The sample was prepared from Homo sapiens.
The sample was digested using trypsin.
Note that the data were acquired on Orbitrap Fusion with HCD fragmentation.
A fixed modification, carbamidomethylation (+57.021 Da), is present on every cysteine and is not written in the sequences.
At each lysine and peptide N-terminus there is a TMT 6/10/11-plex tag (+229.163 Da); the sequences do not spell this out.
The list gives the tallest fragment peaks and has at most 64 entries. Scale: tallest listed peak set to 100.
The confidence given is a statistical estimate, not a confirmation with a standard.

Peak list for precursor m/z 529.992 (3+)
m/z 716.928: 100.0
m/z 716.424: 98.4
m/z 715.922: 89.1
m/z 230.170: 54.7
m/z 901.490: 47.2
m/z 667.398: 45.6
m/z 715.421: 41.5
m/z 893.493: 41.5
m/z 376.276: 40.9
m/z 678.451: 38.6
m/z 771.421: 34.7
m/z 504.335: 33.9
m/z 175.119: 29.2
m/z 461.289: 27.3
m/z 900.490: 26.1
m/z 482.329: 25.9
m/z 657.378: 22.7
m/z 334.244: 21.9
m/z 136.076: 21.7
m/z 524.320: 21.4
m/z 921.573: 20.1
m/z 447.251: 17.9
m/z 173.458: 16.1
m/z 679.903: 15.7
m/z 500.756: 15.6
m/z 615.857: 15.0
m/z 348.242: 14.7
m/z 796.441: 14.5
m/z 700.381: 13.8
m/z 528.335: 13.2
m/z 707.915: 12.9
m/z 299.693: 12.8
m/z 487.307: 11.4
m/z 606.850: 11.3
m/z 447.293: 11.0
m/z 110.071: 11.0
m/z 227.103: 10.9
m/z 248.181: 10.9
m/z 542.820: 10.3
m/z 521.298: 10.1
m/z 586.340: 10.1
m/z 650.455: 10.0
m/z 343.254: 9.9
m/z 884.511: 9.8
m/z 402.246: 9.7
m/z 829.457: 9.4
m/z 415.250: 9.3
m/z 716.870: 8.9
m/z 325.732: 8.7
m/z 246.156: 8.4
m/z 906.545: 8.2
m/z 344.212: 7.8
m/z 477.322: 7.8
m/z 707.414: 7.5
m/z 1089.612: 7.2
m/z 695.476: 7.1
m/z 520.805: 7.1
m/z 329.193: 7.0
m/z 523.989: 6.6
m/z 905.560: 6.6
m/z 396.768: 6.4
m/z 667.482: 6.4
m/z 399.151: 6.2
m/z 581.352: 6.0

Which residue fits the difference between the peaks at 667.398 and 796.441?
Delta = 129.043; match: glutamate (E) (residue mass 129.043).

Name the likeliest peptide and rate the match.
IRPVPEYQK
Confidence: 99%

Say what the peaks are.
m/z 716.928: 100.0 unknown
m/z 716.424: 98.4 unknown
m/z 715.922: 89.1 unknown
m/z 230.170: 54.7 whole tag
m/z 901.490: 47.2 unknown
m/z 667.398: 45.6 y3
m/z 715.421: 41.5 unknown
m/z 893.493: 41.5 y5
m/z 376.276: 40.9 y1
m/z 678.451: 38.6 b4-17
m/z 771.421: 34.7 unknown
m/z 504.335: 33.9 y2
m/z 175.119: 29.2 unknown
m/z 461.289: 27.3 b6^2
m/z 900.490: 26.1 unknown
m/z 482.329: 25.9 b2-17
m/z 657.378: 22.7 unknown
m/z 334.244: 21.9 unknown
m/z 136.076: 21.7 immonium Y
m/z 524.320: 21.4 precursor-17^3
m/z 921.573: 20.1 b6
m/z 447.251: 17.9 y5^2
m/z 173.458: 16.1 unknown
m/z 679.903: 15.7 unknown
m/z 500.756: 15.6 unknown
m/z 615.857: 15.0 unknown
m/z 348.242: 14.7 b4^2
m/z 796.441: 14.5 y4
m/z 700.381: 13.8 unknown
m/z 528.335: 13.2 unknown
m/z 707.915: 12.9 unknown
m/z 299.693: 12.8 unknown
m/z 487.307: 11.4 y2-17
m/z 606.850: 11.3 b8^2
m/z 447.293: 11.0 unknown
m/z 110.071: 11.0 unknown
m/z 227.103: 10.9 unknown
m/z 248.181: 10.9 unknown
m/z 542.820: 10.3 b7^2
m/z 521.298: 10.1 unknown
m/z 586.340: 10.1 unknown
m/z 650.455: 10.0 unknown
m/z 343.254: 9.9 b1
m/z 884.511: 9.8 unknown
m/z 402.246: 9.7 unknown
m/z 829.457: 9.4 unknown
m/z 415.250: 9.3 unknown
m/z 716.870: 8.9 unknown
m/z 325.732: 8.7 unknown
m/z 246.156: 8.4 unknown
m/z 906.545: 8.2 unknown
m/z 344.212: 7.8 unknown
m/z 477.322: 7.8 unknown
m/z 707.414: 7.5 unknown
m/z 1089.612: 7.2 y7
m/z 695.476: 7.1 b4
m/z 520.805: 7.1 unknown
m/z 329.193: 7.0 unknown
m/z 523.989: 6.6 precursor-18^3
m/z 905.560: 6.6 unknown
m/z 396.768: 6.4 b5^2
m/z 667.482: 6.4 a4
m/z 399.151: 6.2 unknown
m/z 581.352: 6.0 unknown

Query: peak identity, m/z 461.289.
m/z 461.289: b6^2, the first 6 residues (IRPVPE), charge 2+.

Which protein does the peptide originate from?
Alkyldihydroxyacetonephosphate synthase, peroxisomal (AGPS, O00116), residues 381 to 389.

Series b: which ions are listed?
b1, b4, b5, b6, b7 and b8.